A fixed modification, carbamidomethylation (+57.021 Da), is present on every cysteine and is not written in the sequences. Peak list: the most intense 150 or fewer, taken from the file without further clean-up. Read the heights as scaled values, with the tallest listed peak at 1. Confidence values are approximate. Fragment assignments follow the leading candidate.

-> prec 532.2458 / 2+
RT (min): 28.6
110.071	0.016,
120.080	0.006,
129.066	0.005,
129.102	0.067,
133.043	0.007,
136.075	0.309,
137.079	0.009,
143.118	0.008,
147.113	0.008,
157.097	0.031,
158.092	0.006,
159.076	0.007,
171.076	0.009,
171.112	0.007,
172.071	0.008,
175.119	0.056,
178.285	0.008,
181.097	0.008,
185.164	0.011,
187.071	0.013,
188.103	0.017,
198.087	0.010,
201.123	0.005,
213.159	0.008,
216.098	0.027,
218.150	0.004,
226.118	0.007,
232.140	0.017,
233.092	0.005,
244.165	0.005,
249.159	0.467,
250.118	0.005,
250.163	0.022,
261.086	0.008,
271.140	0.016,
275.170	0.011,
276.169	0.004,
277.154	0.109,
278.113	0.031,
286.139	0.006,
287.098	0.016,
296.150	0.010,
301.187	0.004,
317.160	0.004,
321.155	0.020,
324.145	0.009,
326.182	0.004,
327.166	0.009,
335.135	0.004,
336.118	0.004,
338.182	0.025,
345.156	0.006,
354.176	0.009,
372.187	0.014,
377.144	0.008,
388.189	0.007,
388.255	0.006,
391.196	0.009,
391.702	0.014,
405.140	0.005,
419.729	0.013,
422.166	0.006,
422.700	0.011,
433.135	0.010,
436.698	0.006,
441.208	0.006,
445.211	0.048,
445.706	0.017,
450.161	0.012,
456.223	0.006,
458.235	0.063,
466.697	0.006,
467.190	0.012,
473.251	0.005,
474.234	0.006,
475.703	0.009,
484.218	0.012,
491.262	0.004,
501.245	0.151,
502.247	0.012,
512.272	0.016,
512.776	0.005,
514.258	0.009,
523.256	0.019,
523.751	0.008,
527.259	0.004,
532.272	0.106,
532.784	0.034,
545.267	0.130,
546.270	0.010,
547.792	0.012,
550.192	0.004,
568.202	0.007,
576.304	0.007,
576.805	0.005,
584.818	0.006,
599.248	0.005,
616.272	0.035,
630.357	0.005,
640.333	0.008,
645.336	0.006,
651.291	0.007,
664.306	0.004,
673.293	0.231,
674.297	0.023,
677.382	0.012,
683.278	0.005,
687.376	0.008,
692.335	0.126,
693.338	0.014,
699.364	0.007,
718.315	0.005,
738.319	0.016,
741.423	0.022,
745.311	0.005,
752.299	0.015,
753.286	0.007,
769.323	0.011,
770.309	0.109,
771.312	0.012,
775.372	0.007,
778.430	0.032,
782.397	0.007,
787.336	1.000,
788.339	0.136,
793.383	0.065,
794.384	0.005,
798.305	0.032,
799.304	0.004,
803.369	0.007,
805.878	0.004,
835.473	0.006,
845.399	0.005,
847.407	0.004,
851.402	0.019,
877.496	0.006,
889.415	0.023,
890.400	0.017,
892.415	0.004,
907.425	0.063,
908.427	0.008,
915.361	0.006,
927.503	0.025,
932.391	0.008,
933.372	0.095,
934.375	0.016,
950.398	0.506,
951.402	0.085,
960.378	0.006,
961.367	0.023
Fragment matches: 787.336 is y6 | 950.398 is y7 | 249.159 is a2 | 136.075 is imm. Y | 673.293 is y5 | 501.245 is y3 | 788.339 is y6 isotope | 277.154 is b2 | 770.309 is y6-NH3 | 933.372 is y7-NH3 | 951.402 is y7 isotope | 175.119 is y1 | 616.272 is y4 | 278.113 is int(YN) | 338.182 is y2 | 674.297 is y5 isotope | 250.163 is a2 isotope | 321.155 is y2-NH3 | 287.098 is int(NGD) | 934.375 is y7-NH3 isotope | 484.218 is y3-NH3 | 450.161 is int(YNGD) | 467.190 is y7-NH3++ | 502.247 is y3 isotope | 771.312 is y6-NH3 isotope | 769.323 is y6-H2O | 137.079 is imm. Y isotope | 475.703 is y7++ | 391.196 is b3 | 172.071 is int(NG) | 932.391 is y7-H2O | 466.697 is y7-H2O++ | 158.092 is y1-NH3 | 599.248 is y4-NH3 | 250.118 is int(YN-CO) | 336.118 is int(GDY) | 335.135 is int(YNG)
Proposed sequence: IYNGDYYR (confidence 0.99)
PTMs: none
Calculated monoisotopic mass: 1062.4771 Da
Matched intensity: 68%
Cleavages seen: 7 of 7
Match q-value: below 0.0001

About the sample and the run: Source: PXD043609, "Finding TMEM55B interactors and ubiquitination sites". In terms of species, the sample is from Homo sapiens. Conditions of this sample: strain: U2OS; material: cells; genotype: overexpression of TMEM55B-GFP; extract: GFP immunoprecipitation, gel bands. Digestion enzyme: trypsin. The fragmentation method was HCD, and the measurements were made on Orbitrap Fusion Lumos.